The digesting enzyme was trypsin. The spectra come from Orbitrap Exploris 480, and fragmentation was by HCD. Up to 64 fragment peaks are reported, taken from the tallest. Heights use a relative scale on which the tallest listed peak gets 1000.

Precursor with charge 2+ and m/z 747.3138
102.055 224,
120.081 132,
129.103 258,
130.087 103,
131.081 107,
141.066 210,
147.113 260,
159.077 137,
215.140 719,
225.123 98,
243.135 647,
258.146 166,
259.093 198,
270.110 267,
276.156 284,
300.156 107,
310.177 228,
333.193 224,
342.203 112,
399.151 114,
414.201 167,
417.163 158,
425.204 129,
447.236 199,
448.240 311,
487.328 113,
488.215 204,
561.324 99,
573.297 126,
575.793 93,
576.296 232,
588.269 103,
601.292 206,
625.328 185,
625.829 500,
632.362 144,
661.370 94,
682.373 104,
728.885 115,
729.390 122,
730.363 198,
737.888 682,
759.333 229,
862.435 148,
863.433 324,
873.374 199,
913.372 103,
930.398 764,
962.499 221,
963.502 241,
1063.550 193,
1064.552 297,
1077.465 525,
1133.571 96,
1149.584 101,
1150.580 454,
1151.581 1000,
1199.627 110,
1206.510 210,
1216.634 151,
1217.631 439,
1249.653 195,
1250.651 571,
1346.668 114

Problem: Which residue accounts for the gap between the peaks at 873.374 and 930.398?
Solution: The match is glycine (G): gap 57.024, residue mass 57.021.

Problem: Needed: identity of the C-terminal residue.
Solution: K (lysine).

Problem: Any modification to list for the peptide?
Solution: No modifications to list.

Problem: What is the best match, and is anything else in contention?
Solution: GTEEFGNGNYDYK
Probability correct: 0.99
Close rivals: none in contention

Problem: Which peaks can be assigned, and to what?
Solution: {"102.055": "immonium E", "120.081": "immonium F", "129.103": "y1-H2O", "130.087": "y1-NH3", "131.081": "a2", "141.066": "b2-H2O", "147.113": "y1", "159.077": "b2", "270.110": "b3-H2O", "310.177": "y2", "399.151": "b4-H2O", "417.163": "b4", "425.204": "y3", "588.269": "y4", "759.333": "y6", "873.374": "y7", "913.372": "y8-NH3", "930.398": "y8", "1077.465": "y9", "1206.510": "y10"}

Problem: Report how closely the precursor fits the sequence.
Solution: The calculated m/z is 747.3126, so the error is +1.6 ppm.

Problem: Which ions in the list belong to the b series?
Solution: b2 and b4.